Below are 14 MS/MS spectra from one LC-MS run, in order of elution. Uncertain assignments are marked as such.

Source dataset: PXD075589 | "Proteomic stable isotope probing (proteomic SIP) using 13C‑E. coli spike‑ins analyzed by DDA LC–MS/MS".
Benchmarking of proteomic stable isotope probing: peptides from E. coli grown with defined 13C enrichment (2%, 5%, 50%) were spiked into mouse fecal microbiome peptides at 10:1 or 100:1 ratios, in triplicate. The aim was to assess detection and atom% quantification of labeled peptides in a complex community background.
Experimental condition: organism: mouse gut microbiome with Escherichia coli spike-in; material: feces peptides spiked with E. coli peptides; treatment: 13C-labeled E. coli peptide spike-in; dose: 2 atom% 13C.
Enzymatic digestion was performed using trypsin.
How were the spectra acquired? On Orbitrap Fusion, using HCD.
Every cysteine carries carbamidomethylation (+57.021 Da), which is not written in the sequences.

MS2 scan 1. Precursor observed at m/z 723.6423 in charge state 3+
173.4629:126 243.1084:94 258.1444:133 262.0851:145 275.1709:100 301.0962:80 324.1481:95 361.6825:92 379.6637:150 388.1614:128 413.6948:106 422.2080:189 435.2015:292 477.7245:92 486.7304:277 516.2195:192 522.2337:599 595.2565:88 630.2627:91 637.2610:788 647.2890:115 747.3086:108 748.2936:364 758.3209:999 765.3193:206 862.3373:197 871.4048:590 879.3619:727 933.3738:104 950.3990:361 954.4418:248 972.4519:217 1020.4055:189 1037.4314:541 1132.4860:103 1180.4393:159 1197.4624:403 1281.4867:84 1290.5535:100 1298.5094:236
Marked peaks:
y2 +QK	275.1709
y3 +C	435.2015
y4 +S	522.2337
y5 +N[Deamidated]	637.2610
y6 +Q	765.3193
y7 +N	879.3619
y8 +A	950.3990
y9 +S	1037.4314
y10 +C	1197.4624
y11 +T	1298.5094
b3 +YSH	388.1614
b4 +Q	516.2195
b6 +GG	630.2627
b7 +Q	758.3209
b7++	379.6637
b8 +I	871.4048
b9 +T	972.4519
b9++	486.7304
b10 +C	1132.4860
b12 +SA	1290.5535
y2-NH3	258.1444
y6-H2O	747.3086
y6-NH3	748.2936
y7-NH3	862.3373
y8-NH3	933.3738
y9-NH3	1020.4055
y10-NH3	1180.4393
y11-NH3	1281.4867
b9-H2O	954.4418
b9-H2O++	477.7245
int(NQ)	243.1084
int(TC)	262.0851
Assignment: YSHQGGQITCSANQN[Deamidated]SCQK
Estimated probability: 0.99
Chemical formula: C85H133N29O34S2
Calculated monoisotopic mass: 2167.9011 Da
Precursor error: +1.8 ppm
Cleavages seen: 14 of 18
Stretches of unproven order: Y1-H3, Q18-K19

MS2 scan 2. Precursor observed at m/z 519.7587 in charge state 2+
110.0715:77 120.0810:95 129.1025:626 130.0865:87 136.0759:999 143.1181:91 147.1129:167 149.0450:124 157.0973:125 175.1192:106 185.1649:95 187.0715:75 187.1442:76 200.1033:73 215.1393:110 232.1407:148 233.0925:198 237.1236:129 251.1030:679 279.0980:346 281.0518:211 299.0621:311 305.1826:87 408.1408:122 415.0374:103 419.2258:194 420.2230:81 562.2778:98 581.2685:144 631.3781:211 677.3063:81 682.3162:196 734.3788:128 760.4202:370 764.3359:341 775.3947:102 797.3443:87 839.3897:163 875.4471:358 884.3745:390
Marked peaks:
y1 +K	147.1129
y3 +SA	305.1826
y4 +N	419.2258
y6 +LV	631.3781
y7 +E	760.4202
y8 +D	875.4471
b2 +YD	279.0980
b3 +E	408.1408
y1-H2O	129.1025
y1-NH3	130.0865
a2	251.1030
Y immonium	136.0759
Assignment: YDELVNSAK
Estimated probability: 0.99
Chemical formula: C45H71N11O17
Calculated monoisotopic mass: 1037.5029 Da
Precursor error: -0.1 ppm
Cleavages seen: 6 of 8
Stretches of unproven order: L4-V5, S7-A8

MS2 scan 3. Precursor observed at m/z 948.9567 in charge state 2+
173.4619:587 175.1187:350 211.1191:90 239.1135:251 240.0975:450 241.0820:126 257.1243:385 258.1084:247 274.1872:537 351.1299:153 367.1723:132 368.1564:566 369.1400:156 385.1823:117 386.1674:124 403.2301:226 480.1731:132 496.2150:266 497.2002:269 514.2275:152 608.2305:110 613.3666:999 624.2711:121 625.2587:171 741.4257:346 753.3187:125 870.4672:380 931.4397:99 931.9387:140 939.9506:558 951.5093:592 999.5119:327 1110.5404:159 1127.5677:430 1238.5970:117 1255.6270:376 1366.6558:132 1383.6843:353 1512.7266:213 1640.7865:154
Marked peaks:
y1 +R	175.1187
y2 +V	274.1872
y3 +E	403.2301
y5 +PL	613.3666
y6 +Q	741.4257
y7 +E	870.4672
y8 +E	999.5119
y9 +Q	1127.5677
y10 +Q	1255.6270
y11 +Q	1383.6843
y12 +E	1512.7266
y13 +Q	1640.7865
b2 +QQ	257.1243
b3 +Q	385.1823
b4 +E	514.2275
y9-NH3	1110.5404
y10-NH3	1238.5970
y11-NH3	1366.6558
b2-H2O	239.1135
b2-NH3	240.0975
b3-H2O	367.1723
b3-NH3	368.1564
b4-H2O	496.2150
b4-NH3	497.2002
b5-H2O	624.2711
b5-NH3	625.2587
b6-NH3	753.3187
precursor-H2O++	939.9506
int(QE)	258.1084
int(QQE)	386.1674
Assignment: QQQEQQQEEQPLEVR
Estimated probability: 0.99
Chemical formula: C77H125N25O31
Calculated monoisotopic mass: 1895.8973 Da
Precursor error: +0.8 ppm
Cleavages seen: 12 of 14
Specificity: one end was not made by the enzyme
Stretches of unproven order: P11-L12

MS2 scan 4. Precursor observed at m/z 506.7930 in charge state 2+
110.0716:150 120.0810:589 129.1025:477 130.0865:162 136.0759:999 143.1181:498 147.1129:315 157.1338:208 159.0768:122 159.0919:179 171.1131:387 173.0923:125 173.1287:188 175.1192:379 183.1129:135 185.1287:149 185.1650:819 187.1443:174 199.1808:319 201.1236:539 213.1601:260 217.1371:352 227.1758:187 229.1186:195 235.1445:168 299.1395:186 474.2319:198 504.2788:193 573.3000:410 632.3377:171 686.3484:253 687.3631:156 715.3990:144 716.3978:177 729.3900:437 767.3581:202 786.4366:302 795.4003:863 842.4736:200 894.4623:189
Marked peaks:
y1 +R	175.1192
y4 +SPD	474.2319
y5 +V	573.3000
y7 +GV	729.3900
y8 +L	842.4736
b2 +VA	171.1131
a2	143.1181
Assignment: VALGVVSPDR
Estimated probability: 0.99
Chemical formula: C44H77N13O14
Calculated monoisotopic mass: 1011.5713 Da
Precursor error: +0.2 ppm
Cleavages seen: 5 of 9
Stretches of unproven order: V1-A2, G4-V5, S7-D9

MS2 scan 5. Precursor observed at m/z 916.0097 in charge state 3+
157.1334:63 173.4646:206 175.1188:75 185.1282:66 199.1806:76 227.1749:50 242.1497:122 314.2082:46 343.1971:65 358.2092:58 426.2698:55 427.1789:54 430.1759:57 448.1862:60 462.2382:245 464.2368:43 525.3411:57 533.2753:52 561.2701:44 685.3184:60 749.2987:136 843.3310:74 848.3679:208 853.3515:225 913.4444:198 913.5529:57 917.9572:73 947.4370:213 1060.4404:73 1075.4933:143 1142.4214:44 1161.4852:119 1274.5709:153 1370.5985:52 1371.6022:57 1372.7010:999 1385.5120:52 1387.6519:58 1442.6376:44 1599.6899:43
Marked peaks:
y1 +R	175.1188
y6	853.3515
y6++	427.1789
y8 +CE	1142.4214
y11 +GAD	1385.5120
b8	843.3310
Assignment: ECGPDGQVTCQEGADCEPYEECR
Estimated probability: 0.60

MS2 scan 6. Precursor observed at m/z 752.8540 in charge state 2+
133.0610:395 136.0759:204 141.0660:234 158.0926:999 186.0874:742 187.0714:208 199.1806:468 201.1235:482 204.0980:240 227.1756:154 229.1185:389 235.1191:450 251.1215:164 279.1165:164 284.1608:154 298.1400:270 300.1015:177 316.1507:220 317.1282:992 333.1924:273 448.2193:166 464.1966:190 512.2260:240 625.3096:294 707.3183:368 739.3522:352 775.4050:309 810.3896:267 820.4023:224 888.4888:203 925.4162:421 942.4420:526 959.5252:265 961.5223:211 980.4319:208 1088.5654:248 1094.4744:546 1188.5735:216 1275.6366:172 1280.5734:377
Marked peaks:
y1 +N	133.0610
y2 +A	204.0980
y8	942.4420
y10 +FV	1188.5735
b2 +NA	186.0874
b3 +M	317.1282
b4 +F	464.1966
y2-NH3	187.0714
y8-NH3	925.4162
b3-NH3	300.1015
a2	158.0926
int(PH)	235.1191
int(MF-CO)	251.1215
int(MF)	279.1165
int(PHYN)	512.2260
int(PHYNL)	625.3096
int(PHYNLN)	739.3522
Y immonium	136.0759
Assignment: NAMFVPHYNLNAN
Estimated probability: 0.99
Chemical formula: C67H97N19O19S
Calculated monoisotopic mass: 1503.6929 Da
Precursor error: +0.4 ppm
Cleavages seen: 6 of 12
Specificity: one end was not made by the enzyme
Stretches of unproven order: N1-A2, P6-N11

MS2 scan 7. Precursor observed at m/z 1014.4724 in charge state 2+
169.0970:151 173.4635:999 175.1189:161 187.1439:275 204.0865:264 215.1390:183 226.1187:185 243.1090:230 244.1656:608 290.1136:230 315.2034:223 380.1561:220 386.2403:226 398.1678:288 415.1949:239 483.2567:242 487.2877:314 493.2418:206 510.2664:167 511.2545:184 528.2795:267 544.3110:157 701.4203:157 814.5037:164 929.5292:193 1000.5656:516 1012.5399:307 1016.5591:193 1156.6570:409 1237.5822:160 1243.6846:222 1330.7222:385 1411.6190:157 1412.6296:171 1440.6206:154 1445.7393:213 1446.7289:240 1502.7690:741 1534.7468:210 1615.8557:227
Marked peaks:
y13	1411.6190
b2 +TI	215.1390
b5-H2O	528.2795
a2	187.1439
y13 isotope	1412.6296
Assignment: TIYPAAGGSDDWAYDQGIK
Estimated probability: 0.55

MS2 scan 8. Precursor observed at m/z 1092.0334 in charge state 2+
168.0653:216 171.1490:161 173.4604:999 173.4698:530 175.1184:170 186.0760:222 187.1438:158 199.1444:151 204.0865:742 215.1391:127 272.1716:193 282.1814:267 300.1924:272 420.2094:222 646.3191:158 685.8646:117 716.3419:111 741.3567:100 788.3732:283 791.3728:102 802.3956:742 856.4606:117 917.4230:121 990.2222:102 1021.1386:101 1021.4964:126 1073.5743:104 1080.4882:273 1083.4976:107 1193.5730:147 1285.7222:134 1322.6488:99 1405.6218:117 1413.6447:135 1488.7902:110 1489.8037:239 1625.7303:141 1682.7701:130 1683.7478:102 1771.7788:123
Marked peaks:
y4	420.2094
y8	802.3956
y9 +D	917.4230
y10 +Y	1080.4882
y11 +I	1193.5730
y13 +GY	1413.6447
y15 +PD	1625.7303
y16 +G	1682.7701
b2 +VV	199.1444
b3 +T	300.1924
b3-H2O	282.1814
a2	171.1490
Assignment: VVTISGPDGYIYDPDGISGEK isolated at M+1
Estimated probability: 0.99
Chemical formula: C97H148N22O35
Calculated monoisotopic mass: 2181.0477 Da
Cleavages seen: 10 of 20
Stretches of unproven order: I4-S5, P7-D8, G9-Y10, P14-I17, S18-K21

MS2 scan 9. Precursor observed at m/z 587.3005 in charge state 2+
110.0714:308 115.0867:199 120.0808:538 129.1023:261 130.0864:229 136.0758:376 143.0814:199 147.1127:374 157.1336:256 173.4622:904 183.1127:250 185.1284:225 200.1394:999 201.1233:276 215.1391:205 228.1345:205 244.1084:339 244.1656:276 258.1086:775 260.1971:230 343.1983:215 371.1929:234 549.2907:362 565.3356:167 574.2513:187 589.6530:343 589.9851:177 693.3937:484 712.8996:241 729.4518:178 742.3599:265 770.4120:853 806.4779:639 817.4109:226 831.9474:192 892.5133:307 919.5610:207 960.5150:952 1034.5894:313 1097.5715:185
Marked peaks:
y1 +K	147.1127
b2 +LA	185.1284
y1-H2O	129.1023
y1-NH3	130.0864
a2	157.1336
F immonium	120.0808
Assignment: LAFTFDAFNK
Estimated probability: 0.30

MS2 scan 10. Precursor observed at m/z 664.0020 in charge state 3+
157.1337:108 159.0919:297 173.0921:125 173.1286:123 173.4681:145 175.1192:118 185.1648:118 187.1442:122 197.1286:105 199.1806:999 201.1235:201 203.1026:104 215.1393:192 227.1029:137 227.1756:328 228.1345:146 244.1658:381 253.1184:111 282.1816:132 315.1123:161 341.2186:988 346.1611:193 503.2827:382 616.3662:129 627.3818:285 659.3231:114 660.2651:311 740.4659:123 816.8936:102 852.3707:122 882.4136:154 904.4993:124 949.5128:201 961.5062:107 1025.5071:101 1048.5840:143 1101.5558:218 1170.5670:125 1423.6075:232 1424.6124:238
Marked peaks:
y2 +PK	244.1658
y3 +P	341.2186
y10	1170.5670
y11++ +F	659.3231
y14++ +DSL	816.8936
y15++ +M	882.4136
b2 +LI	227.1756
a2	199.1806
Assignment: LIMDSLFSQCHAFVPPK
Estimated probability: 0.90
Chemical formula: C91H140N22O24S2
Calculated monoisotopic mass: 1988.9852 Da
Precursor error: -0.5 ppm
Cleavages seen: 6 of 16
Specificity: one end was not made by the enzyme
Stretches of unproven order: D4-L6, S8-V14, P16-K17

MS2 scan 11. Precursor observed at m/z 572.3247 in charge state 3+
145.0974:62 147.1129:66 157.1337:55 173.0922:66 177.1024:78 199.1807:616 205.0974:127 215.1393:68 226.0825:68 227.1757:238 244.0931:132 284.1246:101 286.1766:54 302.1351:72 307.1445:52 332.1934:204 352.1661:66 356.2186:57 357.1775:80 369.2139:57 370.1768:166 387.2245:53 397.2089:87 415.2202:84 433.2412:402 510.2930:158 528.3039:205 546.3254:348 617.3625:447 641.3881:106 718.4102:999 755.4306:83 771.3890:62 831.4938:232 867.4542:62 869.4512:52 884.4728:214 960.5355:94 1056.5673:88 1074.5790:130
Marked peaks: nothing assigned
Assignment: unassigned

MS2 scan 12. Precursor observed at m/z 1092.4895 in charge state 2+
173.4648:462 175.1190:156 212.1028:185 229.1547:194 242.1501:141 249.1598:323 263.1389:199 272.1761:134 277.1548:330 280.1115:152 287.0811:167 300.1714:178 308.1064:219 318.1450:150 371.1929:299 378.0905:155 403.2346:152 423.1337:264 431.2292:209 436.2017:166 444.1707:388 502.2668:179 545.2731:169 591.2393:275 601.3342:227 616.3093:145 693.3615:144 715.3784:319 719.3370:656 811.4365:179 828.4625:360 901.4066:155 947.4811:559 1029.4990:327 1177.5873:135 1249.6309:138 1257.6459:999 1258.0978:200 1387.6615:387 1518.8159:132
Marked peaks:
y2 +PL	229.1547
y7	947.4811
y10 +PNV	1257.6459
b3 +GCC	378.0905
Assignment: GCCFDSSIPNVPWCFKPL
Estimated probability: 0.60

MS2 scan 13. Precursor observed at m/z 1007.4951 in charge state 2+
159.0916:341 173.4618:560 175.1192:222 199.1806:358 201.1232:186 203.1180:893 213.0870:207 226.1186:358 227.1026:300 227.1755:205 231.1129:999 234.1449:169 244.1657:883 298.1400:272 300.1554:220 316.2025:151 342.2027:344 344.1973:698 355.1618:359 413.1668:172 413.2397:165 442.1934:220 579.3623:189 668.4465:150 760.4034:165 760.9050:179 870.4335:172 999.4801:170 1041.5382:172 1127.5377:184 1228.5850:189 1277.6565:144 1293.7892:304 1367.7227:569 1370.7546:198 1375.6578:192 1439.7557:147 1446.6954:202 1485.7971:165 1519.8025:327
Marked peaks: nothing assigned
Assignment: unknown

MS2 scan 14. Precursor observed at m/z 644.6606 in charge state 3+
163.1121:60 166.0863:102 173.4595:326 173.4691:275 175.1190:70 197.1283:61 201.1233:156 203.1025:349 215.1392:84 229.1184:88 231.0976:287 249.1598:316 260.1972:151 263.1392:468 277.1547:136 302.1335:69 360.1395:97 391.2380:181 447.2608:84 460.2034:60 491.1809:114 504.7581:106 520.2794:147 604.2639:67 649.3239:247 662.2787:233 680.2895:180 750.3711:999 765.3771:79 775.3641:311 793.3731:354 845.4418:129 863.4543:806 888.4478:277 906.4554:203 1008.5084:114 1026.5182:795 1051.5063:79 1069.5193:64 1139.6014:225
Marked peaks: nothing assigned
Assignment: unidentified